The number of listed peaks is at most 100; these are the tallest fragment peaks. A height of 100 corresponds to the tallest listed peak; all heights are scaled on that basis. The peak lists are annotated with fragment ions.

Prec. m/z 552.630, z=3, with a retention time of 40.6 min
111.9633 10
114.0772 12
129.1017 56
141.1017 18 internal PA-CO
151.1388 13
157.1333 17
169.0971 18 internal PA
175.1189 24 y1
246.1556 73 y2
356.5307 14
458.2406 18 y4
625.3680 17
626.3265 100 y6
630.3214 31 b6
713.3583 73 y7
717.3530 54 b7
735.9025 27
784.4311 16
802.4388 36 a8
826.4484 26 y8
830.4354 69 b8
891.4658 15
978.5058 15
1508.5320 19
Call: RALSSDSILSPAPDAR, probability 99%
PTMs: none | Calculated monoisotopic mass: 1654.8638 Da | Bond coverage: 8 of 15 | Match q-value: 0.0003 | Protein: Mitotic interactor and substrate of PLK1 (MISP, Q8IVT2) | Protein positions: 391-406 | Species: Homo sapiens | Residues whose order the peaks leave open: R1-D6, P11-A12, P13-D14

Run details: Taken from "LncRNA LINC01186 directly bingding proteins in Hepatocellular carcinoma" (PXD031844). The sample was taken from Homo sapiens. Sample conditions: strain: HepG2; material: cell lysate; extract: RNA pulldown, in-gel tryptic digest. The proteins were cleaved with trypsin. Acquisition: HCD on Orbitrap Fusion.